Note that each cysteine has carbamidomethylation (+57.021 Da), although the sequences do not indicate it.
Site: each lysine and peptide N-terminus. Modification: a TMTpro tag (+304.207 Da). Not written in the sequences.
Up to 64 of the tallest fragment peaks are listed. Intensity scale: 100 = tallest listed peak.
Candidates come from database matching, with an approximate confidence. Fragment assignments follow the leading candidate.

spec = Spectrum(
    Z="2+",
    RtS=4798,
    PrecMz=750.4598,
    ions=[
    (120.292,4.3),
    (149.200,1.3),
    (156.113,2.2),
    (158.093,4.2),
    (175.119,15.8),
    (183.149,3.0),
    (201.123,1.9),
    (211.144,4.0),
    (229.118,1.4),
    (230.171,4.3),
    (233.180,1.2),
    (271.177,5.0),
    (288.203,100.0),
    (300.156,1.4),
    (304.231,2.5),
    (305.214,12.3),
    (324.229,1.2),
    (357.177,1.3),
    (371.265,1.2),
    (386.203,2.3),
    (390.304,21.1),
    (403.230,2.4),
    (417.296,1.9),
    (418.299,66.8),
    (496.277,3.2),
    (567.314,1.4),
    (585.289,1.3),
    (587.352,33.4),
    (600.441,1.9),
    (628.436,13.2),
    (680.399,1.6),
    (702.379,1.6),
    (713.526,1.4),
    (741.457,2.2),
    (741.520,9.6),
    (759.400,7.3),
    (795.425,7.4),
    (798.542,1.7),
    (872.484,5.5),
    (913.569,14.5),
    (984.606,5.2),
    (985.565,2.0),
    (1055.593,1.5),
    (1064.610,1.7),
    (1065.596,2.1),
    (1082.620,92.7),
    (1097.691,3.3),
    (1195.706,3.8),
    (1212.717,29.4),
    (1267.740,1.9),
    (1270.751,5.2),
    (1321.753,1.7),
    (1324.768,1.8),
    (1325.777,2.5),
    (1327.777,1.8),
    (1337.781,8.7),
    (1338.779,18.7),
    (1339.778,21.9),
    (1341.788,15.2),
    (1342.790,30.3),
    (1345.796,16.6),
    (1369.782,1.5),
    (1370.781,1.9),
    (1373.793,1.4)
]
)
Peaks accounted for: 158.093 y1-NH3, 175.119 y1, 183.149 PL-CO internal, 201.123 ID-CO internal, 211.144 PL internal, 229.118 ID internal, 271.177 y2-NH3, 288.203 y2, 300.156 DAI internal, 305.214 tag ion, 324.229 PLI internal, 357.177 IGDA internal, 386.203 y3-NH3, 390.304 a1, 403.230 y3, 418.299 b1, 496.277 PLIGD internal, 567.314 PLIGDA internal, 587.352 y5, 600.441 a3, 628.436 b3, 702.379 y6, 713.526 a4, 741.457 parent-H2O++, 741.520 b4, 759.400 y7, 798.542 b5, 872.484 y8, 913.569 b6, 984.606 b7, 985.565 y9, 1064.610 y10-H2O, 1065.596 y10-NH3, 1082.620 y10, 1097.691 b8, 1212.717 b9
What it could be:
  LPLIGDAIDLR, 99%
Mods: only the fixed ones
Formula: C62[13C]7H119N15[15N]2O19
Theoretical neutral mass: 1498.9044 Da
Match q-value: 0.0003
Order taken from the database: none

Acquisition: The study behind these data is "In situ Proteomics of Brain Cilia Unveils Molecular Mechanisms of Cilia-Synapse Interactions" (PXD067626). The sample analysed here came from Mus musculus. Sample conditions: extract: streptavidin-enriched biotinylated proteins; fraction: fraction 7. For digestion, trypsin was used. The spectra were recorded with HCD fragmentation.